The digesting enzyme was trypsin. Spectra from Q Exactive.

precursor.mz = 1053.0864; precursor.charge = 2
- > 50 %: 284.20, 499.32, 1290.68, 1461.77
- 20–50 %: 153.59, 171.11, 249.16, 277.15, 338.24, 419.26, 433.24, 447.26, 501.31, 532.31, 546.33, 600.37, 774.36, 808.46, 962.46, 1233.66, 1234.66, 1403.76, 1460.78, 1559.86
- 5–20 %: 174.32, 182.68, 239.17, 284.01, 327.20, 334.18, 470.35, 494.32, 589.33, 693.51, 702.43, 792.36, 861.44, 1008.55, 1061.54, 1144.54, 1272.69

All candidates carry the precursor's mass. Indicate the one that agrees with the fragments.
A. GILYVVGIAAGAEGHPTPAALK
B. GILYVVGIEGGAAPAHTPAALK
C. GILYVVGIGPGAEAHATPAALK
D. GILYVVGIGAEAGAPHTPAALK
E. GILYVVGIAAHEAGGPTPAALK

C fits best.

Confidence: 99%
Peak identities:
* 171.11 = b2
* 249.16 = LY-28 internal
* 277.15 = LY internal
* 284.20 = b3
* 327.20 = VGIG internal
* 419.26 = a4
* 447.26 = b4
* 499.32 = y5
* 546.33 = b5
* 600.37 = y6
* 702.43 = b7
* 808.46 = y8
* 1008.55 = y10
* 1233.66 = y13
* 1234.66 = y13 13C
* 1272.69 = y14-18
* 1290.68 = y14
* 1403.76 = y15
* 1460.78 = y16
* 1461.77 = y16 13C
* 1559.86 = y17